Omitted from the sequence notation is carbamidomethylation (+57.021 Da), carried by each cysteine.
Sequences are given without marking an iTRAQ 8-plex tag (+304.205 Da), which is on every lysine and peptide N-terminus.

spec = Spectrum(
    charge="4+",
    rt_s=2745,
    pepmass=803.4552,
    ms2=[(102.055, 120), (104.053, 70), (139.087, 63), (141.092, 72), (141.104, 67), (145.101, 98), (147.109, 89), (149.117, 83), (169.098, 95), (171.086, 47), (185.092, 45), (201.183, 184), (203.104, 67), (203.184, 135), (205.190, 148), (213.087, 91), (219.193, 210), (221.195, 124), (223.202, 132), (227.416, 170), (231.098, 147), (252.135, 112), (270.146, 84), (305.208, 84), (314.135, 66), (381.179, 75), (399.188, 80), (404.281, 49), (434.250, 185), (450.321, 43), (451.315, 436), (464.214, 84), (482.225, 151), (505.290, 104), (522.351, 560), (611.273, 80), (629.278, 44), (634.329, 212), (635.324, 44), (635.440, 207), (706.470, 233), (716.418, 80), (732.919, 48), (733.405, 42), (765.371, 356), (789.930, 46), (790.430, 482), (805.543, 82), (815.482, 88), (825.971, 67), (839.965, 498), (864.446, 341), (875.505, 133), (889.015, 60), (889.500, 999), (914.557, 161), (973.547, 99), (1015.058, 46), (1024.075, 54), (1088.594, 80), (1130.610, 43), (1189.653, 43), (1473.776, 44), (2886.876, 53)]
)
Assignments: {"y1": 451.315, "y2": 522.351, "y3": 635.440, "y4": 706.470, "y5": 805.543, "b1": 434.250, "b2": 505.290, "b3": 634.329, "b4": 765.371, "b5": 864.446, "b8++": 732.919, "b9++": 790.430, "b10++": 839.965, "b11++": 889.500, "b13++": 973.547, "b14++": 1024.075, "b15++": 1088.594, "b14-H2O++": 1015.058, "b16-NH3++": 1130.610, "int. PA": 169.098, "int. TE-CO": 203.104, "int. TE-H2O": 213.087, "int. TE": 231.098, "int. PAT-H2O": 252.135, "int. PAT": 270.146, "int. PATE": 399.188, "int. PATETE": 629.278, "int. PAKD": 716.418, "int. PAKDVV": 914.557, "E immonium": 102.055, "M immonium": 104.053}
Match: EAEMVPAKDVVPATETEVALAK, probability 0.99
Modified residues: only the fixed ones | Chemical formula: C121[13C]21H240N33[15N]3O44S | Theoretical neutral mass: 3209.7985 Da | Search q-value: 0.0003 | Order not shown by the fragments: P6-K8, P12-A13, T16-E17

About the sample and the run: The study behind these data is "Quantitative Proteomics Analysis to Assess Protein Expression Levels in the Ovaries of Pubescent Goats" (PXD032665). The sample was prepared from Capra hircus. Recorded for this sample: strain: Anhui white goat; material: ovary; itraq mix: prepubertal and pubertal ovaries. The proteins underwent trypsin digestion. Measurements were performed with Q Exactive HF as the instrument.